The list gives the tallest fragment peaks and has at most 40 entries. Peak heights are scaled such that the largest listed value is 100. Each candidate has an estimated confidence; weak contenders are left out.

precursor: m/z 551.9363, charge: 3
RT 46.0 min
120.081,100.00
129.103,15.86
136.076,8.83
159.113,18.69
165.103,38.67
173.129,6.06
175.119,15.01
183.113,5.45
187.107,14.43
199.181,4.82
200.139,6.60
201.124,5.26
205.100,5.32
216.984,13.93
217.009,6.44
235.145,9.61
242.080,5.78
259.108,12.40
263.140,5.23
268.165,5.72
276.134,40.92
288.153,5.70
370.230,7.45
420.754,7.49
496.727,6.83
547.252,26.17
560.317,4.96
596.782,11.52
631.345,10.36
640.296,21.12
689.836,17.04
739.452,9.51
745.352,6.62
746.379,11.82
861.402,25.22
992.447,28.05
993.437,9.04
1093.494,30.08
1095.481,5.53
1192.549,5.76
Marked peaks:
- y1 +R, 175.119
- y4 +QKE, 560.317
- y5 +A, 631.345
- y6 +D, 746.379
- y7 +D, 861.402
- y8 +M, 992.447
- y8(2+), 496.727
- y9 +T, 1093.494
- y9(2+), 547.252
- y10 +V, 1192.549
- y10(2+), 596.782
- y11(2+) +S, 640.296
- y12(2+) +V, 689.836
- b2 +FQ, 276.134
- y13-NH3(2+), 745.352
- b2-NH3, 259.108
- internal-VS-CO, 159.113
- internal-VT-CO, 173.129
- internal-VT-H2O, 183.113
- internal-VS, 187.107
- internal-VT, 201.124
- internal-SVT, 288.153
- imm. F, 120.081
Likeliest peptide: FQVSVTMDDAQKER
Confidence: 0.99
Molecular formula: C69H112N20O25S | Calculated mass: 1652.7828 Da | Precursor mass error: +2.6 ppm | Matched intensity: 72% | Bonds covered: 10 of 13 | From protein: Serine/threonine-protein kinase WNK1 (Wnk1, P83741) | Location: 1855-1868 | Precursor neutral mass: 1652.787 Da | Order not fixed by the main ion series: F1-Q2, Q11-E13

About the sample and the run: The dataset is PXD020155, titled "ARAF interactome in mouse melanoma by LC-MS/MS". Organism of origin: Mus musculus. The peptides result from digestion with trypsin. Run on Q Exactive HF-X, fragmented with HCD.